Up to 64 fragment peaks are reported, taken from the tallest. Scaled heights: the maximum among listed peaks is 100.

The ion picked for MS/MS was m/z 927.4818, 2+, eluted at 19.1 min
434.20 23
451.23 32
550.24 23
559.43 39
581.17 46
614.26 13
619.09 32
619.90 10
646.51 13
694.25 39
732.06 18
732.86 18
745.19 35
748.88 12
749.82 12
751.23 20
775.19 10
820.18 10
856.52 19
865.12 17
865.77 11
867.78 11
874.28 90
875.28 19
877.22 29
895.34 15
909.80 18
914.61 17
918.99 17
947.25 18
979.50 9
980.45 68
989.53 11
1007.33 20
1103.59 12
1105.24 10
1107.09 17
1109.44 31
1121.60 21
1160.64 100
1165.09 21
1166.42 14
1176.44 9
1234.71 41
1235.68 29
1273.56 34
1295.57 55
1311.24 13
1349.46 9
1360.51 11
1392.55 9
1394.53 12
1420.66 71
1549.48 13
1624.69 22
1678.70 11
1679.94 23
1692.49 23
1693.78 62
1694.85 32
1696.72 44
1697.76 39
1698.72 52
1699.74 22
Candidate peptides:
1) (+304.21)-EFIGNDEGEVTAIR - 0.99
Modifications: an iTRAQ 8-plex tag on the N-terminus
Formula: C73[13C]7H128N21[15N]O28
Mass error: +0.9 ppm
Share of listed intensity explained: 45%
Bond coverage: 11 of 13
Protein match: Glutamate synthase [NADH] (GLT1, Q12680)
Location: 2000-2013
Species: Saccharomyces cerevisiae
Observed mass: 1852.949 Da
Stretches of unproven order: T11-I13
Annotated peaks:
1160.64,y_11
874.28,y_8
1420.66,y_13
980.45,b_6
1295.57,b_9
581.17,b_2
559.43,y_5
694.25,b_3
745.19,y_7
1273.56,y_12
1109.44,b_7
1679.94,b_13
434.20,b_1
751.23,b_4
875.28,y_8 isotope
1166.42,b_8
1394.53,b_10
1103.59,y_10
989.53,y_9

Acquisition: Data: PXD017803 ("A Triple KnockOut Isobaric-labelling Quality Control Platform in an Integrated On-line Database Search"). The sample originates from Saccharomyces cerevisiae. Proteolytic enzyme: trypsin. Fragmentation: CID. Fragments were measured at unit resolution, so match them within 0.5 m/z.